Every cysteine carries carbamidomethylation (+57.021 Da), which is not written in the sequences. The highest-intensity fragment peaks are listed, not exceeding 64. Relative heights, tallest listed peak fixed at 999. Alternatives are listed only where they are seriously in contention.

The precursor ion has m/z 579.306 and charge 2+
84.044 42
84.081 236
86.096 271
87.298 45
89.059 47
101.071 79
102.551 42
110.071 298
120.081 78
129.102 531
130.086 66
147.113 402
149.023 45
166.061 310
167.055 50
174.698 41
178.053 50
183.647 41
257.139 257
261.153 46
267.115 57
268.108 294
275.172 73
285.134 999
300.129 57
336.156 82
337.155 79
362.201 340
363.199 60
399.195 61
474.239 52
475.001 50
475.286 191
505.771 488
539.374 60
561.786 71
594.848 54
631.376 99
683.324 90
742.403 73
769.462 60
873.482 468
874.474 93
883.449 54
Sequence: FHNQGVISQK (99%)
Molecular formula: C51H80N16O15
Cleavages seen: 7 of 9
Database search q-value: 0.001
Precursor neutral mass: 1156.597 Da
Fragment ions:
84.044 42 imm. Q-NH3
84.081 236 imm. K-NH3
86.096 271 imm. L/I
87.298 45 none
89.059 47 none
101.071 79 imm. Q
102.551 42 none
110.071 298 imm. H
120.081 78 imm. F
129.102 531 y1-H2O
130.086 66 y1-NH3
147.113 402 y1
149.023 45 none
166.061 310 none
167.055 50 none
174.698 41 none
178.053 50 none
183.647 41 none
257.139 257 a2
261.153 46 none
267.115 57 none
268.108 294 none
275.172 73 y2
285.134 999 b2
300.129 57 int. NQG
336.156 82 none
337.155 79 none
362.201 340 y3
363.199 60 none
399.195 61 int. NQGV
474.239 52 none
475.001 50 none
475.286 191 y4
505.771 488 y9(2+)
539.374 60 none
561.786 71 none
594.848 54 none
631.376 99 y6
683.324 90 b6
742.403 73 y7-NH3
769.462 60 none
873.482 468 y8
874.474 93 none
883.449 54 b8

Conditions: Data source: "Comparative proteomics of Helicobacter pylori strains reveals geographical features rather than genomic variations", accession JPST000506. Sample conditions: organism: Helicobacter pylori. For digestion, trypsin was used.